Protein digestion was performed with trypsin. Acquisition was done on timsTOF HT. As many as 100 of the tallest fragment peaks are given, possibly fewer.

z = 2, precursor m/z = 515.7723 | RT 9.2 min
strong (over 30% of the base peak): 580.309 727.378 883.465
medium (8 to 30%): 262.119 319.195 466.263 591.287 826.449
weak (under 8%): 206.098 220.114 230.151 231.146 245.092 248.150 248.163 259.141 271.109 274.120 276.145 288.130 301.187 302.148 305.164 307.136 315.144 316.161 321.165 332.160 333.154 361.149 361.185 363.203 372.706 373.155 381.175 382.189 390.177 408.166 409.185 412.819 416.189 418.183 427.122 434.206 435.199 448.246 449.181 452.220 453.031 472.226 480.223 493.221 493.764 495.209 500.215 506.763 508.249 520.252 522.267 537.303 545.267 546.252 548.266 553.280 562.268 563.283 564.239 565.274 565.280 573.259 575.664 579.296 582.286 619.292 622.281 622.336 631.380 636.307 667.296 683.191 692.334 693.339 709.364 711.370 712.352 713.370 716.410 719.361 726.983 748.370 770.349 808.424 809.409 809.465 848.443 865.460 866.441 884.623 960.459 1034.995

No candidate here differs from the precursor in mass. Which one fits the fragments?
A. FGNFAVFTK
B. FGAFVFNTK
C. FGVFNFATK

Option C, FGVFNFATK. Matches (b and y ions) = 4 for A, 4 for B and 9 for C.

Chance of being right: 0.99
Marked peaks: y(2)-H2O+ = 230.151, y(2)+ = 248.163, int. FN = 262.119, y(3)-H2O+ = 301.187, y(3)+ = 319.195, int. NFA = 333.154, int. VFN = 361.185, int. FNF = 409.185, int. NFAT = 434.206, y(4)+ = 466.263, int. FNFA = 480.223, precursor-H2O++ = 506.763, y(5)-NH3+ = 563.283, b(5)+ = 565.274, y(5)+ = 580.309, y(6)-H2O+ = 709.364, b(6)+ = 712.352, y(6)+ = 727.378, y(7)-H2O+ = 808.424, y(7)-NH3+ = 809.409, y(7)+ = 826.449, y(8)-H2O+ = 865.460, y(8)-NH3+ = 866.441, y(8)+ = 883.465